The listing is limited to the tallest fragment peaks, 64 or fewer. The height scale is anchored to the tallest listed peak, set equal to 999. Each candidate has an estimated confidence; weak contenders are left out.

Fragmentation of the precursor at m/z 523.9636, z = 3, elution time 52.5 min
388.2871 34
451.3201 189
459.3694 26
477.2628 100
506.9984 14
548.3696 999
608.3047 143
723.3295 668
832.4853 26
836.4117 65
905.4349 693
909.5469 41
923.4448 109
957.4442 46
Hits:
#1 (tmtpro)-GDMDISVPK(tmtpro), 99%
PTMs: a TMTpro tag on the N-terminus and a TMTpro tag on K9
Formula: C56[13C]14H118N12[15N]4O21S
Calculated mass: 1568.8729 Da
Error: -2.5 ppm
Share of listed intensity explained: 94%
Backbone bonds with an ion: 7 of 8
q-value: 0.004
Protein match: Neuroblast differentiation-associated protein AHNAK (AHNAK, Q09666)
Measured neutral mass: 1568.869 Da
Order not fixed by the main ion series: G1-D2
Identified fragments:
  451.3201 y1
  477.2628 b2
  548.3696 y2
  608.3047 b3
  723.3295 b4
  836.4117 b5
  905.4349 b6-H2O
  923.4448 b6

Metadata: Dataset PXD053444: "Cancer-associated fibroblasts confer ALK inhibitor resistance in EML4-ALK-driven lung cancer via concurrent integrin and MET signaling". The analysed material came from Homo sapiens. Sample conditions: run type: fraction series; extract: whole proteome (no phospho-enrichment); tmt channels: vehicle (DMSO) or ALK inhibitor (AL1), monoculture or coculture with fibroblasts, 4 replicates each; fraction: 13. The digestion used trypsin. Run on Q Exactive.